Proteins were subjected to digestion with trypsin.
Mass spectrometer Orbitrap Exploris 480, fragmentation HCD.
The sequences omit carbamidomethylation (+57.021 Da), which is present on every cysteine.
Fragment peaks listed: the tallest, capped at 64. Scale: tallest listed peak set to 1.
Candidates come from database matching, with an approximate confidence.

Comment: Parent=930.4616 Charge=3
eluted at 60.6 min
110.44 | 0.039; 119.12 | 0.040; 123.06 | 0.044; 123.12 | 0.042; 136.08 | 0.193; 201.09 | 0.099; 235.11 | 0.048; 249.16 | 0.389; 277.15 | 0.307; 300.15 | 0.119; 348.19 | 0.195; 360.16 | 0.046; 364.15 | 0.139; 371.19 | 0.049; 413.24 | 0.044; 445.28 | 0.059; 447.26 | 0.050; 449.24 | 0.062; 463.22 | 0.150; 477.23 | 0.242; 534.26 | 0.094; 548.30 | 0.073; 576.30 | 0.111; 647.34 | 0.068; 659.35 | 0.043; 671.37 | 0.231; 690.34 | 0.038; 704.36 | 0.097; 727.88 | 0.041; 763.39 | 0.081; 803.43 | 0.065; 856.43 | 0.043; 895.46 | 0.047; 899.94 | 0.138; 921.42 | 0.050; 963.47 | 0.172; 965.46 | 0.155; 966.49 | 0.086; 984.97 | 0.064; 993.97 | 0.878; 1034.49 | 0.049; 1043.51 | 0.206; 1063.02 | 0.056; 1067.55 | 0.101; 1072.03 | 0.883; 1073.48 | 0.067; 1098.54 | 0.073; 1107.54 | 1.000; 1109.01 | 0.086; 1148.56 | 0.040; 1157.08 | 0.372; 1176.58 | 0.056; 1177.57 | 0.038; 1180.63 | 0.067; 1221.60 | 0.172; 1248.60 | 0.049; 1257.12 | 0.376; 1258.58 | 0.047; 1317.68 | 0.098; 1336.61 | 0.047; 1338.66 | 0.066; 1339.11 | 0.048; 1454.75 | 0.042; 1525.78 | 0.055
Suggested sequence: IYAEVAGVGMSADAHHLTASHPEGLGAK
Confidence: 0.99
Mods: none
Mass error: +1.0 ppm
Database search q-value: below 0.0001
Observed mass: 2788.363 Da
Interpreted peaks: 445.28 (y5), 671.37 (y7), 895.46 (y9), 1067.55 (y11), 1180.63 (y12), 1317.68 (y13), 659.35 (y13(2+)), 1454.75 (y14), 727.88 (y14(2+)), 1525.78 (y15), 763.39 (y15(2+)), 856.43 (y17(2+)), 899.94 (y18(2+)), 965.46 (y19(2+)), 993.97 (y20(2+)), 1043.51 (y21(2+)), 1072.03 (y22(2+)), 1107.54 (y23(2+)), 1157.08 (y24(2+)), 1221.60 (y25(2+)), 1257.12 (y26(2+)), 277.15 (b2), 348.19 (b3), 477.23 (b4), 576.30 (b5), 647.34 (b6), 704.36 (b7), 803.43 (b8), 984.97 (y20-H2O(2+)), 1063.02 (y22-H2O(2+)), 1098.54 (y23-H2O(2+)), 1148.56 (y24-NH3(2+)), 1248.60 (y26-NH3(2+)), 249.16 (a2), 449.24 (a4), 548.30 (a5), 201.09 (int. AE), 235.11 (int. YA), 300.15 (int. AEV), 364.15 (int. YAE), 371.19 (int. AEVA), 463.22 (int. YAEV), 136.08 (imm. Y)